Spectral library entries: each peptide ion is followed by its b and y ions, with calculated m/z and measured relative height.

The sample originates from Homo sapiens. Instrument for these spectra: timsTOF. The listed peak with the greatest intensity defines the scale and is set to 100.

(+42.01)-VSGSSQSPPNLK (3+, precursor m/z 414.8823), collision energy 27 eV
260.197 <65> (y_2)
328.192 <100> (y_6++)
392.222 <51> (y_7++)
588.262 <23> (b_6)
655.377 <29> (y_6)

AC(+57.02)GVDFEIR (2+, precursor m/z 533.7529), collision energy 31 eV
288.203 <52> (y_2)
289.096 <46> (b_3)
417.246 <3> (y_3)
503.192 <24> (b_5)
564.314 <100> (y_4)
679.341 <69> (y_5)
778.409 <23> (y_6)
835.431 <54> (y_7)

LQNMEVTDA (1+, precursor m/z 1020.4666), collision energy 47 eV
356.193 <59> (b_3)
487.233 <76> (b_4)
616.276 <71> (b_5)
715.344 <100> (b_6)
816.392 <40> (b_7)
931.419 <24> (b_8)

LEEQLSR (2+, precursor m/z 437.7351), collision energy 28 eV
262.151 <46> (y_2)
372.177 <47> (b_3)
375.235 <60> (y_3)
500.235 <36> (b_4)
503.294 <46> (y_4)
632.336 <100> (y_5)
700.351 <33> (b_6)
761.379 <45> (y_6)